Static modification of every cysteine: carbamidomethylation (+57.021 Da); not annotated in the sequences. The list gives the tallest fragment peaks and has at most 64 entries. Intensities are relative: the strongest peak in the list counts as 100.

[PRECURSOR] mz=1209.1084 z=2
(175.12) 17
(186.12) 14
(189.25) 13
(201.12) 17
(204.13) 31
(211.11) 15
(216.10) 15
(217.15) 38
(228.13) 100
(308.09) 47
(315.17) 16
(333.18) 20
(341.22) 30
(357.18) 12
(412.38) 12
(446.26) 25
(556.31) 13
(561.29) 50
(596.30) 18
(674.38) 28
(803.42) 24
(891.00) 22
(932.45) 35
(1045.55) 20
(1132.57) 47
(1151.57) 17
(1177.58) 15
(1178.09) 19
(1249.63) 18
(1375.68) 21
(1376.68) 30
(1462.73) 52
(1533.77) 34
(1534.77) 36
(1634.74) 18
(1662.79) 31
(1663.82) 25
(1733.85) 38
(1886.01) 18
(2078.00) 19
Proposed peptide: VQISQQAEASGSVSIEEIDLEGK
ID confidence: 99%
Modifications: none
Formula: C101H169N27O41
Bond coverage: 17 of 22
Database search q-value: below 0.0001
Protein: Lamin-B2 (lmnb2, B3DFN3)
Position in protein: 428-450
Order not fixed by the main ion series: V1-Q2, S4-Q5, G11-V13, G22-K23
Fragment annotation: 186.12 (y2-H2O), 201.12 (int IS), 204.13 (y2), 211.11 (b2-NH3), 216.10 (int SQ), 228.13 (b2), 315.17 (y3-H2O), 333.18 (y3), 341.22 (b3), 446.26 (y4), 556.31 (b5), 561.29 (y5), 674.38 (y6), 803.42 (y7), 932.45 (y8), 1045.55 (y9), 1132.57 (y10), 1375.68 (y13), 1376.68 (y13 13C), 1462.73 (y14), 1533.77 (y15), 1534.77 (y15 13C), 1662.79 (y16), 1733.85 (y17)

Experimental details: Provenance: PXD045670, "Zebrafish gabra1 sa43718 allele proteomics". The sample analysed here came from Danio rerio. Conditions of this sample: material: whole brain homogenate. Proteins were subjected to digestion with trypsin. MS instrument: Q Exactive.